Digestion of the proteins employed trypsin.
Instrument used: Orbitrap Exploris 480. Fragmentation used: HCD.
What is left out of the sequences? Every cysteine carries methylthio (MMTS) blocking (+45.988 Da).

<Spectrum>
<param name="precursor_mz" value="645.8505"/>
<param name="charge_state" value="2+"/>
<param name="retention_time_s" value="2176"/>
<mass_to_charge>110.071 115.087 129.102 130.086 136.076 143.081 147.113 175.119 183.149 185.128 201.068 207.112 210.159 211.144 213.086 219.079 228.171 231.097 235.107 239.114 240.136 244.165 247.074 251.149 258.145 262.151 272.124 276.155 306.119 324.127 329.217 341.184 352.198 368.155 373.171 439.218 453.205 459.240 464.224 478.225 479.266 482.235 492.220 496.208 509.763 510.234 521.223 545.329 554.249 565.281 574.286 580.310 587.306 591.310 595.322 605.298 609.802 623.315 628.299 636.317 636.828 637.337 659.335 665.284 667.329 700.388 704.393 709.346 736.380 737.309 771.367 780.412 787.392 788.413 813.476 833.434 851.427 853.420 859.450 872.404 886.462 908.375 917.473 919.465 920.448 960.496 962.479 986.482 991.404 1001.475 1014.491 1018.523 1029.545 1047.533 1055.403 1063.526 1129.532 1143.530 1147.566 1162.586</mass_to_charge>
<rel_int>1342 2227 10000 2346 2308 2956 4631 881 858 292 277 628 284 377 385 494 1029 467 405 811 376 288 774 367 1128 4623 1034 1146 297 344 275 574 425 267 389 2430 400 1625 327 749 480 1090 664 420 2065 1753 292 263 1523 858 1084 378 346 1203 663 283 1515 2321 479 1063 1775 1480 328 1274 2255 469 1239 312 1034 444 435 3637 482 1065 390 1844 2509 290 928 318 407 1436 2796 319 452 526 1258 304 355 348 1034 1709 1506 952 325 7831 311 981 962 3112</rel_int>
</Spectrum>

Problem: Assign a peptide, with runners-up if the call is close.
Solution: KVTEELLTDSR
Confidence: 0.99

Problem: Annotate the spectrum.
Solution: y1 (175.119) | b2-H2O (210.159) | b2-NH3 (211.144) | b2 (228.171) | y2 (262.151) | b3 (329.217) | y4 (478.225) | y5-NH3 (574.286) | b5 (587.306) | y5 (591.310) | precursor-NH3²⁺ (637.337) | b6 (700.388) | y6 (704.393) | b7 (813.476) | y7 (833.434) | y8 (962.479) | b9 (1029.545) | y9 (1063.526) | y10 (1162.586)
Likely co-fragmented peptide: AAETHLIDYEK [z=2] - b2 (143.081) | y1 (147.113) | b3 (272.124) | y2 (276.155) | b4 (373.171) | y3 (439.218) | b5 (510.234) | y4 (554.249) | b6 (623.315) | y5 (667.329) | y6 (780.412) | b8 (851.427) | y7 (917.473) | b9 (1014.491) | y8 (1018.523) | b10 (1143.530) | y9 (1147.566)